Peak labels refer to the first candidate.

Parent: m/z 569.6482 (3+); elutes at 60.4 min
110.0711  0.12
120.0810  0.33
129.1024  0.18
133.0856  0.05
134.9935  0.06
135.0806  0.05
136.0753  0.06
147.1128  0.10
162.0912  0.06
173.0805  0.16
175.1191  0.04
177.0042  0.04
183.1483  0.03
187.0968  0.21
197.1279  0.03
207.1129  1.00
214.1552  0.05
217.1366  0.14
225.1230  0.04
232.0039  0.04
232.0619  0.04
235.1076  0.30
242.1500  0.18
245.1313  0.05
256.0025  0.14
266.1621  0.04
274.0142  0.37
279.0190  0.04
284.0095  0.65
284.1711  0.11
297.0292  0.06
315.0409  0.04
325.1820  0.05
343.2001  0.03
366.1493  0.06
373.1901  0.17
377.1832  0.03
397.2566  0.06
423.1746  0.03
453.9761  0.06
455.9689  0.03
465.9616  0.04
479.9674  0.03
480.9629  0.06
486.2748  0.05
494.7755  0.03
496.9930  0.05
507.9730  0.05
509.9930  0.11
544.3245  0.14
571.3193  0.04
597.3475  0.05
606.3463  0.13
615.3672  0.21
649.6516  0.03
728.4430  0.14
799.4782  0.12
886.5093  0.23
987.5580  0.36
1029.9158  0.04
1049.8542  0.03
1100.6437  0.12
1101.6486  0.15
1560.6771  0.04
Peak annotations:
m/z 147.11: y1
m/z 284.17: y2
m/z 397.26: y3
m/z 544.32: y4
m/z 615.37: y5
m/z 728.44: y6
m/z 799.48: y7
m/z 886.51: y8
m/z 987.56: y9
m/z 1100.64: y10
m/z 235.11: b2
m/z 366.15: b3
m/z 129.10: y1-H2O
m/z 266.16: y2-H2O
m/z 606.35: y11-NH3²⁺
m/z 207.11: a2
m/z 214.16: int. LQ-CO
m/z 217.14: int. ML-CO
m/z 242.15: int. LQ
m/z 245.13: int. ML
m/z 343.20: int. QLT
m/z 373.19: int. MLQ
m/z 486.27: int. MLQL
m/z 110.07: imm H
m/z 120.08: imm F
m/z 1101.65: y10 M+1
Best match: SFMLQLTSAIAFLHK (near certain, 99%)
PTMs: none
Molecular formula: C80H127N19O20S
Matched intensity: 60%
Bond coverage: 12 of 14
Source protein: Serine/threonine-protein kinase 35 (STK35, Q8TDR2)
Position in protein: 339-353
Neutral mass: 1705.923 Da
Order not fixed by the main ion series: S1-F2, L4-Q5

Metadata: Taxon: Homo sapiens. Proteolysis was carried out with trypsin. The technique used to fragment the peptides was HCD.